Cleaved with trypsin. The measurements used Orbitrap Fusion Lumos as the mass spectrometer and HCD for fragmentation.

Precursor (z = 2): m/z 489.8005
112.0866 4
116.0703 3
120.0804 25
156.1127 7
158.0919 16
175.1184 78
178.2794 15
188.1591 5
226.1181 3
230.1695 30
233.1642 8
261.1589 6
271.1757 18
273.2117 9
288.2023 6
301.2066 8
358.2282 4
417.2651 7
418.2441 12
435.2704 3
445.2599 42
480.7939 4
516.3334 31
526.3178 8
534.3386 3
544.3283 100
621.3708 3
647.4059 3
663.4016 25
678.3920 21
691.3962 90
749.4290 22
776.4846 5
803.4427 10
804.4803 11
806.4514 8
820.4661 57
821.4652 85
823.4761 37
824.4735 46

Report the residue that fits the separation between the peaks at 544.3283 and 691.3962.
Delta = 147.0679; match: phenylalanine (F) (residue mass 147.0684).

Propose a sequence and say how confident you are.
1. [TMT6plex]-AGSVFLR (confident)

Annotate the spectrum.
112.0866	immonium R-NH3
120.0804	immonium F
158.0919	y(1)-NH3
175.1184	y(1)
230.1695	cleaved tag
233.1642	internal FL-CO
261.1589	internal FL
271.1757	y(2)-NH3
273.2117	a(1)
288.2023	y(2)
301.2066	b(1)
358.2282	b(2)
417.2651	a(3)
418.2441	y(3)-NH3
435.2704	y(3)
445.2599	b(3)
480.7939	prec-H2O²⁺
516.3334	a(4)
526.3178	b(4)-H2O
534.3386	y(4)
544.3283	b(4)
621.3708	y(5)
663.4016	a(5)
678.3920	y(6)
691.3962	b(5)
776.4846	a(6)
804.4803	b(6)

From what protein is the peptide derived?
C4a anaphylatoxin (LOC481722, A0A8P0PB17, Canis lupus), residues 206 to 212 (not unique: other genes encoding it, 2).

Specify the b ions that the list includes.
b1, b2, b3, b4, b5 and b6.